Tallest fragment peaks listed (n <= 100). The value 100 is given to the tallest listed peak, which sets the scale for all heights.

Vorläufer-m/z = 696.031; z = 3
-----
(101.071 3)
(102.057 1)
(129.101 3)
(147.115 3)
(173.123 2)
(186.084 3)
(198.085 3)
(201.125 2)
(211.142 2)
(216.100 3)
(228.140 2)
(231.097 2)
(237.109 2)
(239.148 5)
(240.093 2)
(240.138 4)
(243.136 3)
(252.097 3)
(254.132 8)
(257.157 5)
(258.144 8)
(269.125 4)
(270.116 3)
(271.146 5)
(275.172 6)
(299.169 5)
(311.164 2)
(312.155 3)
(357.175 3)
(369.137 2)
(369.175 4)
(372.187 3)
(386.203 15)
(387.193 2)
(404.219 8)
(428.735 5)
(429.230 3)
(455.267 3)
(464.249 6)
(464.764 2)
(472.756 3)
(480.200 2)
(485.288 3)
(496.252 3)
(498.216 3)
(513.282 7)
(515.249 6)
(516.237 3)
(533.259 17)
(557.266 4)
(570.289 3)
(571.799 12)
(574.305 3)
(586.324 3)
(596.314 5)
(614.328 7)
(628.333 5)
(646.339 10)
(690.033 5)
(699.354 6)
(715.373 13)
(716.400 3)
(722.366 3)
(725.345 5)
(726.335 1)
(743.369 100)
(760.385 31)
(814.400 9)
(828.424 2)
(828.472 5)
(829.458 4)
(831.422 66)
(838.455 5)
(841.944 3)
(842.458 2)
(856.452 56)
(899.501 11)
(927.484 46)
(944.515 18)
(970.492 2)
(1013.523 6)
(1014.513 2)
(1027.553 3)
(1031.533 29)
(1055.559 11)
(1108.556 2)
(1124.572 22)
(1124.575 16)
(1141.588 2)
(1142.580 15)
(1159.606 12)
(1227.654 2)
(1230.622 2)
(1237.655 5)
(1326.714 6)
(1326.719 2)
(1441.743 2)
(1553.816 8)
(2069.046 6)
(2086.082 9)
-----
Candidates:
1. NRIETELAQSLANLEEQK, probability 0.98
Mods: none
Formula: C87H148N26O33
Calculated monoisotopic mass: 2085.0702 Da
Explained intensity: 81%
Order taken from the database: N1-E4
What each peak is: 147.115 y1; 275.172 y2; 404.219 y3; 533.259 y4; 646.339 y5; 760.385 y6; 831.422 y7; 944.515 y8; 472.756 y8++; 1031.533 y9; 1159.606 y10; 1230.622 y11; 513.282 b4; 614.328 b5; 743.369 b6; 372.187 b6++; 856.452 b7; 428.735 b7++; 927.484 b8; 464.249 b8++; 1055.559 b9; 1142.580 b10; 571.799 b10++; 628.333 b11++; 1326.714 b12; 1553.816 b14; 841.944 b15++; 970.492 b17++; 258.144 y2-NH3; 386.203 y3-H2O; 387.193 y3-NH3; 515.249 y4-H2O; 516.237 y4-NH3; 814.400 y7-NH3; 1013.523 y9-H2O; 1014.513 y9-NH3; 1141.588 y10-H2O; 496.252 b4-NH3; 596.314 b5-H2O; 725.345 b6-H2O; 726.335 b6-NH3; 838.455 b7-H2O; 1124.572 b10-H2O; 1237.655 b11-H2O; 485.288 a4; 715.373 a6; 899.501 a8; 1027.553 a9; 690.033 parent-H2O+++; 2086.082 parent; 201.125 internal-SL; 216.100 internal-QS; 231.097 internal-ET; 243.136 internal-IE; 357.175 internal-NLE; 101.071 immonium Q

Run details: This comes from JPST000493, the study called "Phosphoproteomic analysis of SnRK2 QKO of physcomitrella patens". Sample conditions: organism: Physcomitrella patens. Digestion: trypsin. MS/MS acquired on TripleTOF 5600.